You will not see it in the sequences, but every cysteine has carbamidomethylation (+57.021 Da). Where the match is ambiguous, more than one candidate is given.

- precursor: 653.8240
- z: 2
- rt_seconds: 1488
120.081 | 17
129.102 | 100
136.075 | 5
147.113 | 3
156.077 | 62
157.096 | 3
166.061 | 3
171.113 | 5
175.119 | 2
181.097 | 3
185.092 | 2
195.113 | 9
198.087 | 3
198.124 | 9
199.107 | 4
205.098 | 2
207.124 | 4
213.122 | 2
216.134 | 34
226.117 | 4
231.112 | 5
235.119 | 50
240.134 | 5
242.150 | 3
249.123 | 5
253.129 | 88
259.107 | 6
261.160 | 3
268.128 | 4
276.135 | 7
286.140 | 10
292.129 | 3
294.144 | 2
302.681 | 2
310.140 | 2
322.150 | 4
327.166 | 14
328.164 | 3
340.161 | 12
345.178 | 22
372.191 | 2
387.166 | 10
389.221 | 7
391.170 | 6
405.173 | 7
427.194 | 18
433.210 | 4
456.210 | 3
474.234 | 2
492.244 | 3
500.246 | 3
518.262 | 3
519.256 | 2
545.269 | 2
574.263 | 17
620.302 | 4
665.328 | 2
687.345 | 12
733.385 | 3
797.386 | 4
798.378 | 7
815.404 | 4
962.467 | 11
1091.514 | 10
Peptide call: SKEFQLFSSPH
Probability correct: 0.99
Mods: none
Formula: C60H87N15O18
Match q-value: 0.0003
Measured neutral mass: 1305.633 Da
Residues whose order the peaks leave open: S1-K2
Peak assignments: 120.081 immonium F, 156.077 y1, 157.096 internal-SP-CO, 185.092 internal-SP, 198.124 b2-H2O, 199.107 b2-NH3, 216.134 b2, 235.119 y2-H2O, 242.150 internal-QL, 253.129 y2, 261.160 internal-LF, 276.135 internal-FQ, 322.150 y3-H2O, 327.166 b3-H2O, 340.161 y3, 345.178 b3, 387.166 internal-EFQ-H2O, 389.221 internal-FQL, 405.173 internal-EFQ, 427.194 y4, 474.234 b4-H2O, 492.244 b4, 518.262 internal-EFQL, 574.263 y5, 620.302 b5, 687.345 y6, 733.385 b6, 797.386 y7-H2O, 798.378 y7-NH3, 815.404 y7, 962.467 y8, 1091.514 y9

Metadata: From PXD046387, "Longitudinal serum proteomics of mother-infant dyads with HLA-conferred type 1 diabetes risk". The sample was prepared from Homo sapiens. The sample: material: serum; clinical group: HLA-conferred type 1 diabetes risk; time: time of delivery. Protease for the digest: trypsin. Spectra from Q Exactive HF, fragmentation method HCD.